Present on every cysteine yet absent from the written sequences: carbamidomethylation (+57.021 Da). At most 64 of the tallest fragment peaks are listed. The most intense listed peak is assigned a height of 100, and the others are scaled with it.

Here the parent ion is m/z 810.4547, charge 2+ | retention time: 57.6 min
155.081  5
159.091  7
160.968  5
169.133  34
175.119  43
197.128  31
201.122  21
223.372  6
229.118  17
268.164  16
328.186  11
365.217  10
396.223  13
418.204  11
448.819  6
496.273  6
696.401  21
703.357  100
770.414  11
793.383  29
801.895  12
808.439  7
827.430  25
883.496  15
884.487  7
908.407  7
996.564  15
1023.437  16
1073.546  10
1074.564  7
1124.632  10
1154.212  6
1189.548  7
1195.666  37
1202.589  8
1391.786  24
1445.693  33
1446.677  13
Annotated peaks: y(10)+ at 1195.666; y(12)+ at 1391.786; y(12)++ at 696.401; a(2)+ at 201.122; b(2)+ at 229.118; internal-PVA at 268.164; y(7)+ at 883.496; y(8)+ at 996.564; internal-PVAQ at 396.223; y(6)+ at 770.414; y(3)+ at 365.217; y(9)+ at 1124.632; b(5)+ at 496.273
Best match: VEPVAQLLEYLFAK, confident, 99%
Calculated monoisotopic mass: 1618.8970 Da; Precursor error: -1.4 ppm; Matched intensity: 33%; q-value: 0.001; From protein: Eukaryotic translation initiation factor isoform 4G-1-like isoform X1 (LOC104244756, A0A1U7YH21)

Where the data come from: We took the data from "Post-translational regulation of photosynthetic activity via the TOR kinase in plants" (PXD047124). Sample source (organism): Nicotiana benthamiana. Recorded for this sample: material: leaf; treatment: biotin labelling; time: 2 h; extract: streptavidin enrichment of biotinylated proteins. The peptides come from proteins digested with trypsin. The measurements used Q Exactive as the mass spectrometer and HCD for fragmentation.